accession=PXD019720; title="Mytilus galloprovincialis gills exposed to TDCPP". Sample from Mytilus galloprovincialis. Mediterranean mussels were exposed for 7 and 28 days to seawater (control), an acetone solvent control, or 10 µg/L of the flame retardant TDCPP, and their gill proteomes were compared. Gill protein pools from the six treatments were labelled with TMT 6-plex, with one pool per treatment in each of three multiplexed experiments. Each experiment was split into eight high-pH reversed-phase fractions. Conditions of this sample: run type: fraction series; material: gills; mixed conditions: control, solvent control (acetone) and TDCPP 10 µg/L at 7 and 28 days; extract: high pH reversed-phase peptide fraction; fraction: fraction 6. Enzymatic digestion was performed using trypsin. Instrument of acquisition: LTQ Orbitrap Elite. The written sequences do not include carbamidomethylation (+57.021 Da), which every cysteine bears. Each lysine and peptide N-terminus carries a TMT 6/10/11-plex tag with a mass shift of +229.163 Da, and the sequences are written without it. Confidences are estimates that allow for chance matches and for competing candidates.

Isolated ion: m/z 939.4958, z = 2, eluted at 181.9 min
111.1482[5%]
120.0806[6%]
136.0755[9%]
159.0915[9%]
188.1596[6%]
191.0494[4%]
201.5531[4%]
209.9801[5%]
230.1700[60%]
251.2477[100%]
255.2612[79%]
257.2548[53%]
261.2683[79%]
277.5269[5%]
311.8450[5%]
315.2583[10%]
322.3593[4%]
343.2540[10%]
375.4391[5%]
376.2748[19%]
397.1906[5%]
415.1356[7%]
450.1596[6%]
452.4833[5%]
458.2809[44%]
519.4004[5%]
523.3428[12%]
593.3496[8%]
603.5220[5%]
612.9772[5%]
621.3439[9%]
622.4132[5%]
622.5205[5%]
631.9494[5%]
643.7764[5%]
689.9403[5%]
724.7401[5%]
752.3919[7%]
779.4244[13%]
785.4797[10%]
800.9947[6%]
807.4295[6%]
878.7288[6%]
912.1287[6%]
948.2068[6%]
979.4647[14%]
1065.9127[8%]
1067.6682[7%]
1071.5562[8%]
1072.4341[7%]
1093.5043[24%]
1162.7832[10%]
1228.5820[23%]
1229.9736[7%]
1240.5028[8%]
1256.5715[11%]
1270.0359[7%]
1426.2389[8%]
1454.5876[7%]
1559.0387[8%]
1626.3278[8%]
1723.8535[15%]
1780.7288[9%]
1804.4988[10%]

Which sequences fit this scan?
LDYWGDNYVFK, 99%

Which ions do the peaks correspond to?
120.0806: F immonium, 136.0755: Y immonium, 159.0915: W immonium, 230.1700: tag ion, 315.2583: a1, 343.2540: b1, 376.2748: y1, 450.1596: GDNY internal, 458.2809: b2, 523.3428: y2, 593.3496: a3, 621.3439: b3, 622.4132: y3, 779.4244: a4, 785.4797: y4, 807.4295: b4, 979.4647: b6, 1071.5562: y7, 1093.5043: b7, 1228.5820: a8, 1256.5715: b8

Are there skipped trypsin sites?
None were missed.

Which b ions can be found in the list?
b1, b2, b3, b4, b6, b7 and b8.